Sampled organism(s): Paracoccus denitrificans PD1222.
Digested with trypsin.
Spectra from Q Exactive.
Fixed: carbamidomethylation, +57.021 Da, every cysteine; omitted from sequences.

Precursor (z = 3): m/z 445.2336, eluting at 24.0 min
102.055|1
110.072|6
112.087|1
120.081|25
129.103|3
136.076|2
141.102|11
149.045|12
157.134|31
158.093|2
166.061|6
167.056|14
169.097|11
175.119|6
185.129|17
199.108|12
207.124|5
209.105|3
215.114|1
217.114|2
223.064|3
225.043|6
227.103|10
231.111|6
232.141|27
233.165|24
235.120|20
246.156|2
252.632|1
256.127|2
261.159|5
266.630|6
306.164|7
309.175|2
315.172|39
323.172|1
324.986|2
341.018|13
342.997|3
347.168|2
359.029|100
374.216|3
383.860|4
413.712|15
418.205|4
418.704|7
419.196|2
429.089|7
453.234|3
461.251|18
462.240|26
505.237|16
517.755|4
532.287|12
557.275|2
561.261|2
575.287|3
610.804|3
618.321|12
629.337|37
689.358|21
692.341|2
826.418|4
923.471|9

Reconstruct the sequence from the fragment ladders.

The precursor has m/z 445.2336 and charge 3+, which gives a neutral mass of 1332.679 Da.

y ions, from the C-terminus, starting at water plus a proton (19.018):
y1 175.119: +156.101 = R
y2 232.141: +57.022 = G
y3 347.168: +115.027 = D
y4 418.205: +71.037 = A
y5 505.237: +87.032 = S
y6 618.321: +113.084 = L/I
y7 689.358: +71.037 = A
y8 826.418: +137.060 = H
y9 923.471: +97.053 = P
Remaining mass between the last y ion and MH+: 410.22 = a gap (residues unknown)

What the steps support is <gap 410.22>PHALSADGR; they leave the rest open. L is written for L/I.

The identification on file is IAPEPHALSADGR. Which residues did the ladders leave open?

Gap 410.22 -> IAPE (410.217)
Total: 1332.679 Da calculated, 1332.679 Da from the precursor.

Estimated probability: 99%
Matched peaks:
- 175.119: y1
- 232.141: y2
- 347.168: y3
- 418.205: y4
- 505.237: y5
- 618.321: y6
- 689.358: y7
- 826.418: y8
- 413.712: y8 2+
- 923.471: y9
- 462.240: y9 2+
- 575.287: y11 2+
- 383.860: y11 3+
- 610.804: y12 2+
- 185.129: b2
- 323.172: b6 2+
- 158.093: y1-NH3
- 215.114: y2-NH3
- 453.234: y9-H2O 2+
- 517.755: y10-H2O 2+
- 157.134: a2
- 102.055: imm(E)
- 110.072: imm(H)
- 112.087: imm(R-NH3)